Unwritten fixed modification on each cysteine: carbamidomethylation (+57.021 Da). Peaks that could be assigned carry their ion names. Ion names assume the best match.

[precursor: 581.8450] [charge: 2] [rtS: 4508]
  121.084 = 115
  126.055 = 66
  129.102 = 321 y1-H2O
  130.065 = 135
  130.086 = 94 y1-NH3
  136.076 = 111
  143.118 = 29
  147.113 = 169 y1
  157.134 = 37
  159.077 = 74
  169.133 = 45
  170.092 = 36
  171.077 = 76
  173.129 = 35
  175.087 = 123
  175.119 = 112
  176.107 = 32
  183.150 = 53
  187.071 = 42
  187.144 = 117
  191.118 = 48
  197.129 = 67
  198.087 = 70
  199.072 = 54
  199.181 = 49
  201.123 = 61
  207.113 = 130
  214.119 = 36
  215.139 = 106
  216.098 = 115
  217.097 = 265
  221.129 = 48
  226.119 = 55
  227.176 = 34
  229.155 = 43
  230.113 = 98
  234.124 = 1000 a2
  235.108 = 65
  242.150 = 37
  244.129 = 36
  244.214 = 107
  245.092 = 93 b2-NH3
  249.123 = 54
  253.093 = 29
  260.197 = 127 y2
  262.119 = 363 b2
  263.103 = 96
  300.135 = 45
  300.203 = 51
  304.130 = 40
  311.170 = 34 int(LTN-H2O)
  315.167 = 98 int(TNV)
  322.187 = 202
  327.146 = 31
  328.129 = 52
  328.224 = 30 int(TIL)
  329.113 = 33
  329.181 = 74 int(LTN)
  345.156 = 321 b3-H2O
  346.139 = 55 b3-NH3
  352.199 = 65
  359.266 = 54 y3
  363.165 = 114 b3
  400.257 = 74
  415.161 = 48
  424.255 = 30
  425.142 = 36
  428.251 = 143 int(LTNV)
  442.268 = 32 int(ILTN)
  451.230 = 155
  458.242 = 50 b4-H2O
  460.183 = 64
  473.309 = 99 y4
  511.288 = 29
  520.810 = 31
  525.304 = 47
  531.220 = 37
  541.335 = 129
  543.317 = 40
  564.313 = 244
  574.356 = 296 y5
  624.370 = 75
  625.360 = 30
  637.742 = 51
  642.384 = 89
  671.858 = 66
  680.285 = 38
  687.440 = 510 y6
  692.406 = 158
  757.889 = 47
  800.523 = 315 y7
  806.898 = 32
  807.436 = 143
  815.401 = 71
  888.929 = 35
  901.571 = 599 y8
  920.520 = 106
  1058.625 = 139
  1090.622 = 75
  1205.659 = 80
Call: NFTILTNVLK (99%)
Modifications: none | Formula: C54H91N13O15 | Theoretical neutral mass: 1161.6758 Da | Intensity explained: 47% | Backbone bonds with an ion: 8 of 9 | From protein: Ras-GAP domain-containing protein (EHI_067870, C4LTY3) | Position in protein: 345-354 | Organism: Entamoeba histolytica | Precursor neutral mass: 1161.675 Da | Order taken from the database: N1-F2
Likely also present: QSFDAFDGNHDGILDKLEFR (4+), giving 175.119 y1 | 216.098 b2 | 322.187 y2 | 451.230 y3 | 564.313 y4 | 692.406 y5 | 807.436 y6 | 920.520 y7 | 1090.622 y9 | 1205.659 y10

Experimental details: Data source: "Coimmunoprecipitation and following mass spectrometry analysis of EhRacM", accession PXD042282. Material from Entamoeba histolytica HM-1:IMSS was analysed. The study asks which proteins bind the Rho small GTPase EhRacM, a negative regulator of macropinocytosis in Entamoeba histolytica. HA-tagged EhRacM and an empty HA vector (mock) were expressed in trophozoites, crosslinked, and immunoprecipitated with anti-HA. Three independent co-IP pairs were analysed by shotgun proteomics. Sample conditions: strain: HM-1:IMSS; material: trophozoites; genotype: HA-EhRacM overexpression; treatment: DSP crosslinking; medium: BIS medium; extract: anti-HA co-immunoprecipitation eluate. The digestion used trypsin. The instrument used was Orbitrap Fusion Lumos.